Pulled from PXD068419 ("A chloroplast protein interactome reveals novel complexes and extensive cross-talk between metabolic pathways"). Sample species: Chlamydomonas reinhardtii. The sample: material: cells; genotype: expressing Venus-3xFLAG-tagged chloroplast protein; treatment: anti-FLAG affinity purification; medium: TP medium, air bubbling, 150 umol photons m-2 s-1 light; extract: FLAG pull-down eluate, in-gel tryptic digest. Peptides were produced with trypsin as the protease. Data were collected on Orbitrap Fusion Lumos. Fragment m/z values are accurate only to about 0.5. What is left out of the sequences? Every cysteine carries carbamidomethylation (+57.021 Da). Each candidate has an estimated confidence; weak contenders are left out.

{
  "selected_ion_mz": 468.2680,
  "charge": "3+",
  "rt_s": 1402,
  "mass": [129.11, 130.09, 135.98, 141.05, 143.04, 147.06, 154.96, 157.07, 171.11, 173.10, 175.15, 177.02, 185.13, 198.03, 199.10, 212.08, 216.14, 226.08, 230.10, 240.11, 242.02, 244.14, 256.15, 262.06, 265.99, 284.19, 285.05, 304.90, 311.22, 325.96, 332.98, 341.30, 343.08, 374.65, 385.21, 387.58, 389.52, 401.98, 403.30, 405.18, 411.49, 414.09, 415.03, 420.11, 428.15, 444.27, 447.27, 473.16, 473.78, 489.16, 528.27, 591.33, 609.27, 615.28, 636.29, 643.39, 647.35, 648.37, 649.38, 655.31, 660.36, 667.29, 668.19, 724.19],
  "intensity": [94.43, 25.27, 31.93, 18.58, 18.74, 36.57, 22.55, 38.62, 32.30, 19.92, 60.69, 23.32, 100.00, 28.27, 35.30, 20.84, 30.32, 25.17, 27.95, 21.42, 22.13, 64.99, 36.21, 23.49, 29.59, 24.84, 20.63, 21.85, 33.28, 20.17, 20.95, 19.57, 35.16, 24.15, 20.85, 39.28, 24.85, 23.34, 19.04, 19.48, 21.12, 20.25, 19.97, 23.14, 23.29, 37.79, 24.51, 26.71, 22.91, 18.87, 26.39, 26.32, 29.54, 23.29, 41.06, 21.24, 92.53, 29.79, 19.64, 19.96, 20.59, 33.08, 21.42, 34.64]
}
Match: VLQSSQISSTKPK (confident)
Modifications: none
Molecular formula: C60H107N17O21
Explained intensity: 28%
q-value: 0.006
Taxon: Chlamydomonas reinhardtii
Precursor neutral mass: 1401.782 Da
Order not fixed by the main ion series: V1-Q3, S5-Q6, T10-K11
Labelled peaks: 185.13 a2+ | 129.11 y1-H2O+ | 647.35 y6+ | 244.14 y2+ | 147.06 y1+ | 648.37 y6+ M+1 | 473.16 y4+ | 226.08 y2-H2O+ | 428.15 b4+ | 643.39 b6+ | 341.30 b3+